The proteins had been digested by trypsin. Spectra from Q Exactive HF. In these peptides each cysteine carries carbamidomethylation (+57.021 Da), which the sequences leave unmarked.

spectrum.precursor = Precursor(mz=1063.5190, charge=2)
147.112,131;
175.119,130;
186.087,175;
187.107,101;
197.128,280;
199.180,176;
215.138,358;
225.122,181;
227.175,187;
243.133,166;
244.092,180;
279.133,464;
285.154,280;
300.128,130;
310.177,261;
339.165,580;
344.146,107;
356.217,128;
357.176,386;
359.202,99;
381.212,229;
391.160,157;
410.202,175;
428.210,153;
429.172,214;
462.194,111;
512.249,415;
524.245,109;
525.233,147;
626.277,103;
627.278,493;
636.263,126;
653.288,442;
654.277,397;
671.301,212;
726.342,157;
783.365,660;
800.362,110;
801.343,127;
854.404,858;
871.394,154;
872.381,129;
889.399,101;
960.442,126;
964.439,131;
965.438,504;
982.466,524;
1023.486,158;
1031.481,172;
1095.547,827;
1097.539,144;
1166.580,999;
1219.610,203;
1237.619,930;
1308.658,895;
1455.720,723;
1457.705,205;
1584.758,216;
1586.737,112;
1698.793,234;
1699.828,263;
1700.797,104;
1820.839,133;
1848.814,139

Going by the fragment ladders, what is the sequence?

Precursor m/z = 1063.5190, charge = 2+, neutral mass = 2125.023 Da.

Reading from the C-terminal end, the y series starts at water plus a proton (19.018):
y1 147.112: +128.094 = K
y2 310.177: +163.065 = Y
y3 381.212: +71.035 = A
y4 512.249: +131.037 = M
y5 627.278: +115.029 = D
y6 726.342: +99.064 = V
y7 783.365: +57.023 = G
y8 854.404: +71.039 = A
y9 982.466: +128.062 = Q
y10 1095.547: +113.081 = L/I
y11 1166.580: +71.033 = A
y12 1237.619: +71.039 = A
y13 1308.658: +71.039 = A
y14 1455.720: +147.062 = F
y15 1584.758: +129.038 = E
y16 1698.793: +114.035 = N
Mass difference, last y ion to MH+: 427.24 = an unresolved gap

We read the b series from the N-terminus, starting from a proton (1.007):
b2 243.133: +242.126 = possibly E + L/I, or K + N
b3 357.176: +114.043 = N
b4 428.210: +71.034 = A
b6 671.301: +243.091 = possibly D + Q, or E + N, or G + W
b8 889.399: +218.098 = possibly A + F
b9 960.442: +71.043 = A
b10 1031.481: +71.039 = A

That gives [gap 242.126]NANEFAAALQAGVDMAYK; these steps do not settle the rest. L = Leu or Ile.

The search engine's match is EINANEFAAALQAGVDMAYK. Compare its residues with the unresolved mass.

EI weighs 242.127, for the gap of 242.126.
Calculated mass 2125.015 Da; observed 2125.023 Da.

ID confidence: confident
Annotated peaks: 147.11 (y1), 186.09 (NA internal), 215.14 (a2), 225.12 (b2-18), 243.13 (b2), 244.09 (NE internal), 300.13 (NAN internal), 310.18 (y2), 339.17 (b3-18), 357.18 (b3), 381.21 (y3), 391.16 (NEF internal), 410.20 (b4-18), 428.21 (b4), 429.17 (NANE internal), 462.19 (ANEF internal), 512.25 (y4), 524.25 (b5-18), 525.23 (b5-17), 627.28 (y5), 653.29 (b6-18), 654.28 (b6-17), 671.30 (b6), 726.34 (y6), 783.37 (y7), 800.36 (b7-18), 801.34 (b7-17), 854.40 (y8), 871.39 (b8-18), 872.38 (b8-17), 889.40 (b8), 960.44 (b9), 964.44 (y9-18), 965.44 (y9-17), 982.47 (y9), 1031.48 (b10), 1095.55 (y10), 1166.58 (y11), 1219.61 (y12-18), 1237.62 (y12), 1308.66 (y13), 1455.72 (y14), 1584.76 (y15), 1698.79 (y16)